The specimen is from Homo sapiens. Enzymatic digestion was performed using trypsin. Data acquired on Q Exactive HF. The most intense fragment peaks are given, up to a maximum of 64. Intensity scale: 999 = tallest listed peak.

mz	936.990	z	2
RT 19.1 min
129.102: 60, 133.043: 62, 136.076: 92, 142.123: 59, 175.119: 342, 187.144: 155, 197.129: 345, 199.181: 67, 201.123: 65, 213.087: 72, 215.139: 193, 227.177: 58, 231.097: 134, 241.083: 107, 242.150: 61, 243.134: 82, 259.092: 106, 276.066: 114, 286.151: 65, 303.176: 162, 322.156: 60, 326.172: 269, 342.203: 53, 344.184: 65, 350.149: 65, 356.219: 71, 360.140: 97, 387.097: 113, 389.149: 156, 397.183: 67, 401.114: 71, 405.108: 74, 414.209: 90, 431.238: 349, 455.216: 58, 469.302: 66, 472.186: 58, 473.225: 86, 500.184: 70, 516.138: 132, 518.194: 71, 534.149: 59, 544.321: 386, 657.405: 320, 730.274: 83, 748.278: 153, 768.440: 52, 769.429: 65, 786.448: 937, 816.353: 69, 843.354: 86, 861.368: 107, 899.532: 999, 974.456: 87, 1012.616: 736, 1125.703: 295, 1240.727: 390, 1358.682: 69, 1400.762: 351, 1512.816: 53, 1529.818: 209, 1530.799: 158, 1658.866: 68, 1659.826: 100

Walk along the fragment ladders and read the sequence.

A neutral mass of 1871.965 Da follows from the precursor at m/z 936.990 with charge 2+.

y-ion ladder, read starting at the C-terminus, from H2O plus a proton (19.018):
y1 175.119: +156.101 = R
y2 303.176: +128.057 = Q
y3 431.238: +128.062 = Q
y4 544.321: +113.083 = L/I
y5 657.405: +113.084 = L/I
y6 786.448: +129.043 = E
y7 899.532: +113.084 = L/I
y8 1012.616: +113.084 = L/I
y9 1125.703: +113.087 = L/I
y10 1240.727: +115.024 = D
y11 1400.762: +160.035 = C(+57.02)
Between the last y ion and the whole peptide (MH+): 472.21 = residues not identified by this step

Starting from a proton (1.007), the b series reads from the N-terminus:
b2 215.139: +214.132 = a gap that may be L/I + T (this step gives no order)
b3 344.184: +129.045 = E
b4 473.225: +129.041 = E
b6 748.278: +275.053 = a gap that may be C(+57.02) + D (this step gives no order)
b7 861.368: +113.090 = L/I
b8 974.456: +113.088 = L/I

These steps get as far as [214.132 Da]EEC(+57.02)DLLLELLQQR, leaving the gaps open. Leu and Ile weigh the same, so both are written L.

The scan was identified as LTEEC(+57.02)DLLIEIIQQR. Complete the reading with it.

LT accounts for the 214.132 gap (calc. 214.132).
Whole peptide: calculated 1871.966 Da, measured 1871.965.

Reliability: 99%
Explained peaks: Imm-C(cam) 133.043, y1 175.119, a2 187.144, b2-H2O 197.129, int(LL-CO) 199.181, int(TE-H2O) 213.087, b2 215.139, int(LL) 227.177, int(TE) 231.097, int(EE-H2O) 241.083, int(IQ) 242.150, int(IE) 243.134, int(EE) 259.092, int(C(+57.02)D) 276.066, y2-NH3 286.151, y2 303.176, b3-H2O 326.172, int(DLL) 342.203, b3 344.184, int(LIE) 356.219, int(TEE) 360.140, int(EC(+57.02)D-H2O) 387.097, int(C(+57.02)DL) 389.149, int(EC(+57.02)D) 405.108, y3-NH3 414.209, y3 431.238, b4-H2O 455.216, int(LLIE) 469.302, b4 473.225, int(EC(+57.02)DL) 518.194, int(EEC(+57.02)D) 534.149, y4 544.321, y5 657.405, b6-H2O 730.274, b6 748.278, y6-H2O 768.440, y6-NH3 769.429, y6 786.448, b7-H2O 843.354, b7 861.368, y7 899.532, b8 974.456, y8 1012.616, y9 1125.703, y10 1240.727, y11 1400.762